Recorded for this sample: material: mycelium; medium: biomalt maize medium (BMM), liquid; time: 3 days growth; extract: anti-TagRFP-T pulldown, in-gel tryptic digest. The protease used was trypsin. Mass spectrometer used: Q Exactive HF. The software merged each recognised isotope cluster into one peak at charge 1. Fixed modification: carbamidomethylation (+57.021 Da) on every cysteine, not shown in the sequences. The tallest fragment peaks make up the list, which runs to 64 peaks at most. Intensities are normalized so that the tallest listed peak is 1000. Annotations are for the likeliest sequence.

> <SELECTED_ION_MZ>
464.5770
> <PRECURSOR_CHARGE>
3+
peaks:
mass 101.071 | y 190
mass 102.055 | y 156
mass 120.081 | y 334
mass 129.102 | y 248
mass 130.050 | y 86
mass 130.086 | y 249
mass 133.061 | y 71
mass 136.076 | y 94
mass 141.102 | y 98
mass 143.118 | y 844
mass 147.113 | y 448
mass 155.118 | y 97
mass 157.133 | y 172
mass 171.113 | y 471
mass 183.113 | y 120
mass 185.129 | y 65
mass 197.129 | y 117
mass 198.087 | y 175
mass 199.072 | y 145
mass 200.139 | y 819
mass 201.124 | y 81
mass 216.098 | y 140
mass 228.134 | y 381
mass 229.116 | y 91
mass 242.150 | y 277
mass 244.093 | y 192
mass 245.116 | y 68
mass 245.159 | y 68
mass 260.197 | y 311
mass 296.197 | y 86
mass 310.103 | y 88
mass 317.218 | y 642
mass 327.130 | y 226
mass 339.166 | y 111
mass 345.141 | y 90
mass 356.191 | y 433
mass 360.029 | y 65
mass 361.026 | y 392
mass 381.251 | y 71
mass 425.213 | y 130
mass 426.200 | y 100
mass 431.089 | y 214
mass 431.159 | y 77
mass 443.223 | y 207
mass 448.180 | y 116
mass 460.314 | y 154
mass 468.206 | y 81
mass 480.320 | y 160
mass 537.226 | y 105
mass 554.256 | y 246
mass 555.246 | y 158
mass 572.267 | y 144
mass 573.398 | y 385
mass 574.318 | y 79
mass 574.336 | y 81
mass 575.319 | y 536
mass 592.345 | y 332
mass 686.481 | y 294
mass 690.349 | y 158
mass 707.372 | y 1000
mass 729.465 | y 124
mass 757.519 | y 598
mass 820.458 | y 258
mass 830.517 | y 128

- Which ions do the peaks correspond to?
  y1 +K (147.113) | y2 +L (260.197) | y3 +G (317.218) | y5 +QF (592.345) | y6 +D (707.372) | y7 +L (820.458) | b2 +NI (228.134) | b3 +Q (356.191) | b4 +S (443.223) | b5 +E (572.267) | y1-H2O (129.102) | y1-NH3 (130.086) | y5-NH3 (575.319) | y6-NH3 (690.349) | b3-NH3 (339.166) | b4-H2O (425.213) | b4-NH3 (426.200) | b5-H2O (554.256) | b5-NH3 (555.246) | a2 (200.139) | internal GL-CO (143.118) | internal GL (171.113) | internal QS-H2O (198.087) | internal LD-CO (201.124) | internal QS (216.098) | internal LD (229.116) | internal IQ (242.150) | internal DQ (244.093) | internal QSE-H2O (327.130) | internal QSE (345.141) | internal DQFG (448.180) | Imm-Q (101.071) | Imm-E (102.055) | Imm-F (120.081)

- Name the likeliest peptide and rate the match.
  NIQSELDQFGLK, probability 0.99